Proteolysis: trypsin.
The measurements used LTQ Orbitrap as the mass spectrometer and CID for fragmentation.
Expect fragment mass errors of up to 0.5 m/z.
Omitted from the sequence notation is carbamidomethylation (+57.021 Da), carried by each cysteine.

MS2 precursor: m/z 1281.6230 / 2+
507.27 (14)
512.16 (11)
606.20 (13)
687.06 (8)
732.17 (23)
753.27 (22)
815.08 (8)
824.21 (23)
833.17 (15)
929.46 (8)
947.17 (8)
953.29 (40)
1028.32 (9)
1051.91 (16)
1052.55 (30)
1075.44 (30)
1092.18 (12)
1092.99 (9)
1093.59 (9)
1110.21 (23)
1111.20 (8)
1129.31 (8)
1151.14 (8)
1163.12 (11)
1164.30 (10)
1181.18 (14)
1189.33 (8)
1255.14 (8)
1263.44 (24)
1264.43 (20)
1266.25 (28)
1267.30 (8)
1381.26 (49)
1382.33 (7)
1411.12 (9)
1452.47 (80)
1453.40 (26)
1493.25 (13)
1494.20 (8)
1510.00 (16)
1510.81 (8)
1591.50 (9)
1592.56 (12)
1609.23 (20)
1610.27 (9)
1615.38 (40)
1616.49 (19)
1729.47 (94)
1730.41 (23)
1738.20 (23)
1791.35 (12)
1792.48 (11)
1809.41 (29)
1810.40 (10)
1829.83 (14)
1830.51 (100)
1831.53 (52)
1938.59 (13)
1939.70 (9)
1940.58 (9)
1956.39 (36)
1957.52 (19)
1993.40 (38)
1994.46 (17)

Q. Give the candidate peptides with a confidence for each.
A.
* GQNIVGYTNYADDVVEAFVAMSAK 90%

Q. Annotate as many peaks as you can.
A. 606.20: y6; 753.27: y7; 824.21: y8; 953.29: y9; 1151.14: y11; 1266.25: y12; 1381.26: y13; 1452.47: y14; 1615.38: y15; 1729.47: y16; 1830.51: y17; 1075.44: y20^2; 512.16: b5; 732.17: b7; 833.17: b8; 947.17: b9; 1110.21: b10; 1181.18: b11; 1411.12: b13; 1809.41: b17; 815.08: b8-H2O; 1092.18: b10-H2O; 1163.12: b11-H2O; 1493.25: b14-NH3; 1591.50: b15-H2O; 1592.56: b15-NH3; 1938.59: b18-H2O; 1092.99: b10-H2O+i; 1111.20: b10+i; 1267.30: y12+i; 1382.33: y13+i; 1453.40: y14+i; 1494.20: b14-NH3+i; 1616.49: y15+i; 1730.41: y16+i; 1810.40: b17+i; 1831.53: y17+i; 1939.70: b18-H2O+i

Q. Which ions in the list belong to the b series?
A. b5, b7, b8, b9, b10, b11, b13 and b17.

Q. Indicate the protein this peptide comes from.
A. Methylmalonyl-CoA carboxytransferase (Amuc_2034, B2UP73), residues 84 to 107.